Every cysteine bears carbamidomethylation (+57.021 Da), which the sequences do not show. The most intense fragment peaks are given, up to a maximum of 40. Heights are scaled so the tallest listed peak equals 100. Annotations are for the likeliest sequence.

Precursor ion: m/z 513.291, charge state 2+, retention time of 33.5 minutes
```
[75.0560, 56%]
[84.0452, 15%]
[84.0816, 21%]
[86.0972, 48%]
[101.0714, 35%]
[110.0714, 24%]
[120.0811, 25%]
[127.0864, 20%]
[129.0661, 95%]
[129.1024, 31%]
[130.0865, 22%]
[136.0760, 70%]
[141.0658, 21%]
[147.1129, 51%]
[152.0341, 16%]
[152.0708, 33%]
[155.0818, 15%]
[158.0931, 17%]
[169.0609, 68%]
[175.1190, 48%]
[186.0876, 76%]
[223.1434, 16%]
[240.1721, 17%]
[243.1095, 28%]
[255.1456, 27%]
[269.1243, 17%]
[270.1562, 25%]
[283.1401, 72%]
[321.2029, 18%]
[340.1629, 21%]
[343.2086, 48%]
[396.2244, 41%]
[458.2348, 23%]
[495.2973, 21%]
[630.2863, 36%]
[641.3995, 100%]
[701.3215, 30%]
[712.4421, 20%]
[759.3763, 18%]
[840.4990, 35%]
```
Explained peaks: 84.0452 imm(Q-NH3) | 84.0816 imm(K-NH3) | 86.0972 imm(L/I) | 101.0714 imm(Q) | 129.1024 y1-H2O | 130.0865 y1-NH3 | 147.1129 y1 | 158.0931 a2 | 169.0609 b2-NH3 | 186.0876 b2 | 243.1095 b3 | 283.1401 internal PGQ | 321.2029 y6++ | 396.2244 internal PGQI | 495.2973 internal PGQIV | 641.3995 y6 | 712.4421 y7 | 840.4990 y9
What it could be: {"GQGAAPGQIVK": 0.99}
Molecular formula: C44H76N14O14 | Theoretical neutral mass: 1024.5665 Da | Intensity explained: 51% | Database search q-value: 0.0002 | Precursor neutral mass: 1024.567 Da | Order not shown by the fragments: G1-Q2, P6-V10

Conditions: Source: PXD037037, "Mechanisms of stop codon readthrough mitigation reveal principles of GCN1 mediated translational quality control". Species in the dataset: Caenorhabditis elegans and Homo sapiens. Digest: trypsin. Fragmentation by HCD; spectra measured on Q Exactive HF.